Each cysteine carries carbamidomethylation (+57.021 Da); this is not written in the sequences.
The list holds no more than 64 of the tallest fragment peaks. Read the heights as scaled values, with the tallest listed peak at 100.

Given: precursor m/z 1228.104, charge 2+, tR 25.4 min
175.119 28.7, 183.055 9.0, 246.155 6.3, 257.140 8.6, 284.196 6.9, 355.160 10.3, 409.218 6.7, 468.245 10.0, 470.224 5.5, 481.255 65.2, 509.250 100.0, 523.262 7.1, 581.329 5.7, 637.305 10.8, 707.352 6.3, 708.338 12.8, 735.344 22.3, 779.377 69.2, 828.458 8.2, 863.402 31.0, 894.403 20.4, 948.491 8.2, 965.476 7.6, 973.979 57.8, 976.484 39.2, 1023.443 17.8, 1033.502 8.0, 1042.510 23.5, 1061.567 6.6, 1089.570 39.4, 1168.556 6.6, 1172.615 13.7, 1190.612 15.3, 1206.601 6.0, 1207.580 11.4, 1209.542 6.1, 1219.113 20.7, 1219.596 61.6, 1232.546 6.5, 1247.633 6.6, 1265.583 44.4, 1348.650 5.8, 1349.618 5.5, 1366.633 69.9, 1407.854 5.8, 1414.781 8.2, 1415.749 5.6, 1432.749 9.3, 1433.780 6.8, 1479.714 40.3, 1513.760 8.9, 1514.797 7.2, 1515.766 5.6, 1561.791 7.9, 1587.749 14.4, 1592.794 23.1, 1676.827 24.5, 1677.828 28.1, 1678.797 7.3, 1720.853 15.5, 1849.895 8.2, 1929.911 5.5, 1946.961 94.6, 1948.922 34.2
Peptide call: [-17.0265]-QLFHPEQLITGKEDAANNYARG
Match confidence: 0.90
Mods: cyclisation to pyroglutamate on the N-terminus
Chemical formula: C108H163N31O35
Theoretical neutral mass: 2454.1928 Da
Intensity explained: 63%
Fragment ions: 355.160 b3-NH3+, 468.245 int PEQL, 481.255 a4+, 509.250 b4+, 581.329 int PEQLI, 707.352 a6+, 735.344 b6+, 863.402 b7+, 948.491 a8+, 973.979 y18++, 976.484 b8+, 1033.502 y19-H2O++, 1042.510 y19++, 1089.570 b9+, 1172.615 b10-H2O+, 1190.612 b10+, 1219.596 p-NH3++, 1247.633 b11+, 1265.583 y12+, 1366.633 y13+, 1479.714 y14+, 1592.794 y15+, 1720.853 y16+, 1849.895 y17+, 1929.911 y18-NH3+, 1946.961 y18+

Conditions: Sample: Homo sapiens. Recorded for this sample: run type: fraction series; strain: Jurkat; material: cell lysate; extract: ubiquitinated peptides (COFRADIC enrichment); method: Q Exactive. Fragmentation type: HCD.